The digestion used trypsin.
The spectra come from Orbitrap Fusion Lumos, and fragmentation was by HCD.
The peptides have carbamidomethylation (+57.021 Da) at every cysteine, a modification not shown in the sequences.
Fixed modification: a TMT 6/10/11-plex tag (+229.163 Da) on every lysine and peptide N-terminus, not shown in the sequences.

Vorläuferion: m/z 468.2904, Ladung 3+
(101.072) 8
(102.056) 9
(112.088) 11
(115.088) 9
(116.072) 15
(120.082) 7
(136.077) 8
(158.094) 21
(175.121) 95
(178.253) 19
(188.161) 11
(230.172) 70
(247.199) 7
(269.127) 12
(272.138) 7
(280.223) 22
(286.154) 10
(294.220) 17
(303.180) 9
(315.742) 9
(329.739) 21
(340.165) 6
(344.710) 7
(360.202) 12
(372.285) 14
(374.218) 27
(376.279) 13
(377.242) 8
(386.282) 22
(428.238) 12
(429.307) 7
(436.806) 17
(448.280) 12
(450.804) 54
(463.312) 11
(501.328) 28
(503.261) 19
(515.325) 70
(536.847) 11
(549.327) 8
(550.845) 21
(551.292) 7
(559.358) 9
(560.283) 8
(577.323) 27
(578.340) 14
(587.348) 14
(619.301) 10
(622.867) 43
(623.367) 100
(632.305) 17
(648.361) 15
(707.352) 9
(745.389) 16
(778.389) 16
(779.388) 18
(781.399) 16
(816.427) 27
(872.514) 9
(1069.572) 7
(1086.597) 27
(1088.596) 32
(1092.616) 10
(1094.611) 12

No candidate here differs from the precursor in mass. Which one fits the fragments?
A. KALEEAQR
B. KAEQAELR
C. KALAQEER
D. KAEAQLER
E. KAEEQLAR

Answer: A (KALEEAQR). The b and y ions that match come to 13 for A, 5 for B, 7 for C, 5 for D and 5 for E.

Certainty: 0.99
Identified fragments:
- immonium Q, 101.072
- immonium E, 102.056
- immonium R-NH3, 112.088
- y1-NH3+, 158.094
- y1+, 175.121
- tag ion, 230.172
- y2-NH3+, 286.154
- b1++, 294.220
- y2+, 303.180
- b2++, 329.739
- y3+, 374.218
- b3++, 386.282
- b4++, 450.804
- y4+, 503.261
- b5++, 515.325
- b6++, 550.845
- y5+, 632.305
- y6+, 745.389
- y7+, 816.427